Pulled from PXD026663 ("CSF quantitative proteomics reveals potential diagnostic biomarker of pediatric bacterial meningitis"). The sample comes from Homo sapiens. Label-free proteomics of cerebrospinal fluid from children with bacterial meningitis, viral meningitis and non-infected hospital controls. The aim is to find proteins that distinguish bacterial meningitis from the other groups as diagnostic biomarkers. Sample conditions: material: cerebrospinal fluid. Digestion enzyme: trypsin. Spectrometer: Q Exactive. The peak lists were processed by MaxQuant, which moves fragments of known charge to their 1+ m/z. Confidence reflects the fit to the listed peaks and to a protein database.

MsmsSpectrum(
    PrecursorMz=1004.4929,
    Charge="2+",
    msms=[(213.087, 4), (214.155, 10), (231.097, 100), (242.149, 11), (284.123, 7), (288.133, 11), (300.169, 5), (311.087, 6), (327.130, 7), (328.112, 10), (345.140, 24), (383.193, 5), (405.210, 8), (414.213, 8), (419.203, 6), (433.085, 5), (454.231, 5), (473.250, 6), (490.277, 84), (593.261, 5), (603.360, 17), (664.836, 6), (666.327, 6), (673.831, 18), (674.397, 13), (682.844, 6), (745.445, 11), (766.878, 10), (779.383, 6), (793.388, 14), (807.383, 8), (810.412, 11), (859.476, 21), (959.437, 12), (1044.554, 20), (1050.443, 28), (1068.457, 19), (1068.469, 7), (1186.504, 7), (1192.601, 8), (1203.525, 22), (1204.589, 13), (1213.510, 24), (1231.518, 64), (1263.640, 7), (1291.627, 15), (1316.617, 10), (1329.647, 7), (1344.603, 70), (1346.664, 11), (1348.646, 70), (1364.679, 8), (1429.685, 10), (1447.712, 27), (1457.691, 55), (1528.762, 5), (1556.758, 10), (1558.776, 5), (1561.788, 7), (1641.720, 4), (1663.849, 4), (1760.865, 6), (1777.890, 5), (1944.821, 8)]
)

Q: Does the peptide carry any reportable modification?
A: No, nothing to report.

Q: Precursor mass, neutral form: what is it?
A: That works out to 2006.971 Da: (m/z − 1.00728) × 2.

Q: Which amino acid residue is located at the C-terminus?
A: Aspartate [D].

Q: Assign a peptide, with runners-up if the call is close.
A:
  QLYNKYPDAVATWLNPD: 0.99

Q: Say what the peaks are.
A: 213.087: y2-H2O | 214.155: a2 | 231.097: y2 | 242.149: b2 | 284.123: int PDA | 327.130: y3-H2O | 328.112: y3-NH3 | 345.140: y3 | 383.193: int PDAV | 405.210: b3 | 414.213: int WLN | 454.231: int PDAVA | 682.844: b12^2+ | 766.878: b13-H2O^2+ | 793.388: b6-NH3 | 810.412: b6 | 1192.601: b10 | 1263.640: b11 | 1344.603: y12-NH3 | 1346.664: b12-H2O | 1364.679: b12 | 1663.849: b14 | 1760.865: b15-NH3 | 1777.890: b15

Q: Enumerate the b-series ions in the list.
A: b2, b3, b6, b10, b11, b12, b14 and b15.

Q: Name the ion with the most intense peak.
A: The peak at m/z 231.097 is the ion y2, which here means the last 2 residues (PD), charge 1+.

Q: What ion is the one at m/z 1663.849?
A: Identity of m/z 1663.849: b14 - the first 14 residues (QLYNKYPDAVATWL), charge 1+.